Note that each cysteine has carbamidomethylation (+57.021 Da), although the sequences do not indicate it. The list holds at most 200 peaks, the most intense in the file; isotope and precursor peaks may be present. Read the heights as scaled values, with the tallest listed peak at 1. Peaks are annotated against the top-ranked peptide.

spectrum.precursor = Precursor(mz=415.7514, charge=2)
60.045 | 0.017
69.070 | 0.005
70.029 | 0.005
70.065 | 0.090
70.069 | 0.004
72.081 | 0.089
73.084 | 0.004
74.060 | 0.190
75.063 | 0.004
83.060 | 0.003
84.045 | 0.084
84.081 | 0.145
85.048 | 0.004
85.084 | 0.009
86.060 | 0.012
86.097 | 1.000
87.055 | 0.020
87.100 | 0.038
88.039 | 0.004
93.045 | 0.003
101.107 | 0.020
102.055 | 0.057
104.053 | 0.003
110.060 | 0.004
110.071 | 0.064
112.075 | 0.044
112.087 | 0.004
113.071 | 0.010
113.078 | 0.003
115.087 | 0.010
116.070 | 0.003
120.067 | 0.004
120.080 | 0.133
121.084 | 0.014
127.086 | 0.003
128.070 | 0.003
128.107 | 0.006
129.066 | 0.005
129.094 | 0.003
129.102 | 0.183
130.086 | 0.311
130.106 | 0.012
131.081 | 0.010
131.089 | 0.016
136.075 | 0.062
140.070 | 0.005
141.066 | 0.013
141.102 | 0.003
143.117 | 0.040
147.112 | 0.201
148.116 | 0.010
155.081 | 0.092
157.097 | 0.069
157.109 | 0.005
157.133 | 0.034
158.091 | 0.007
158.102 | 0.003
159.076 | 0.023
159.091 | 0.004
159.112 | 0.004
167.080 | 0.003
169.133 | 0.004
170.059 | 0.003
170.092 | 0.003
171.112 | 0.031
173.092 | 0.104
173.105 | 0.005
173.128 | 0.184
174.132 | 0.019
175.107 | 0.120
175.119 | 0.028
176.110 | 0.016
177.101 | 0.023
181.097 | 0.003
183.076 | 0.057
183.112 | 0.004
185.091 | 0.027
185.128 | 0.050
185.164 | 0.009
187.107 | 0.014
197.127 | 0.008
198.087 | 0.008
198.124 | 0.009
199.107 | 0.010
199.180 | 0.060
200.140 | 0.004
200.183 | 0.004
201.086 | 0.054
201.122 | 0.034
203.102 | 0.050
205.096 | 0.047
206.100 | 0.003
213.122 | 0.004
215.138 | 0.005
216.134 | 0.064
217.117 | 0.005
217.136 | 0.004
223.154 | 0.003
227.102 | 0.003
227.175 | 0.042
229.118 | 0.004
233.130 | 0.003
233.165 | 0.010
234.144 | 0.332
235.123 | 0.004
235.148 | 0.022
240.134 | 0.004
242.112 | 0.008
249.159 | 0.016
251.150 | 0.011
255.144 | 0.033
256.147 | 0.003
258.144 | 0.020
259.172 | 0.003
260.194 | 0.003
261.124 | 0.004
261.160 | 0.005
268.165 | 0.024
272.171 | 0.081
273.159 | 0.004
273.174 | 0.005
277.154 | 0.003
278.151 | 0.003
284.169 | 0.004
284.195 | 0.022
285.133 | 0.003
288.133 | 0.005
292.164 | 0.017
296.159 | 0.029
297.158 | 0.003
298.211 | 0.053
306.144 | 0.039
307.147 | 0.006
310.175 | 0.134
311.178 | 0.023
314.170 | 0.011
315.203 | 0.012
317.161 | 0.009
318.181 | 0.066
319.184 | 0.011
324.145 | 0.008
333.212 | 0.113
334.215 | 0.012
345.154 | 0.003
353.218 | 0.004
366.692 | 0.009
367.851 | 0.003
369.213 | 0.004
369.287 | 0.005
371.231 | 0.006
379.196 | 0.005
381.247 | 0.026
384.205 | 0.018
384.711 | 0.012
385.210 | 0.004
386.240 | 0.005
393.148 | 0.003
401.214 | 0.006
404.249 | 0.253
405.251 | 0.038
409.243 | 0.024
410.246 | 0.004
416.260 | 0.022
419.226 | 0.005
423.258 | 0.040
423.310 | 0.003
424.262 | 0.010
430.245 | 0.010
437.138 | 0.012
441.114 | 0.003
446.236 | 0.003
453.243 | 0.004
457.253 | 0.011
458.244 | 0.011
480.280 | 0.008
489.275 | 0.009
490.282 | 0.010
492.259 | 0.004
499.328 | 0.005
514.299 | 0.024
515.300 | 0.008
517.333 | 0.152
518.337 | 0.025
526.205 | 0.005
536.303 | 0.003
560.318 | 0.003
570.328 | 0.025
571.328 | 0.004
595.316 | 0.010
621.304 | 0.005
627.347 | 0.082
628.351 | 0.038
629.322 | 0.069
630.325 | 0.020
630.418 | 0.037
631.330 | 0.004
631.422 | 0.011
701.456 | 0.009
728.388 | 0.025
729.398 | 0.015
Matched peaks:
60.045	S immonium
72.081	V immonium
73.084	V immonium isotope
84.045	E-H2O immonium
84.081	K-NH3 immonium
85.048	E-H2O immonium isotope
85.084	K-NH3 immonium isotope
86.097	L/I immonium
87.100	L/I immonium isotope
101.107	K immonium
102.055	a1
129.102	y1-H2O
130.086	y1-NH3
130.106	y1-H2O isotope
131.089	y1-NH3 isotope
143.117	int(AV-CO)
147.112	y1
148.116	y1 isotope
157.133	int(AL-CO)
159.112	int(VS-CO)
171.112	int(AV)
173.092	a2
183.076	b2-H2O
185.128	int(AL)
187.107	int(VS)
199.180	int(LL-CO)
200.183	int(LL-CO) isotope
201.086	b2
216.134	y2-H2O
217.117	y2-NH3
217.136	y2-H2O isotope
227.175	int(LL)
234.144	y2
235.148	y2 isotope
240.134	int(AVS-H2O)
258.144	int(AVS)
259.172	y5^2
284.195	int(LAV)
296.159	b3-H2O
298.211	int(ALL)
314.170	b3
315.203	y3-H2O
333.212	y3
334.215	y3 isotope
371.231	int(LAVS)
386.240	y4-H2O
404.249	y4
405.251	y4 isotope
409.243	b4-H2O
410.246	b4-H2O isotope
480.280	b5-H2O
499.328	y5-H2O
517.333	y5
518.337	y5 isotope
630.418	y6
631.422	y6 isotope
701.456	y7
Possible sequences:
#1 EALLAVSK	99%
Chemical formula: C37H67N9O12
Theoretical neutral mass: 829.4909 Da
Precursor mass error: -3.2 ppm
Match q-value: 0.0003
Protein: CAB39 (MEDL_61251, A0A8S3UV17)
Precursor neutral mass: 829.488 Da
Stretches of unproven order: none

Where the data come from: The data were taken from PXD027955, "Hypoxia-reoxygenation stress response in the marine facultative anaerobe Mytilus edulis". The specimen is from Mytilus edulis. Experimental condition: material: digestive gland mitochondria; extract: phosphoprotein enrichment; treatment: hypoxia-reoxygenation (10 min anoxia, 15 min reoxygenation). Proteolysis: trypsin. Instrument for these spectra: Q Exactive.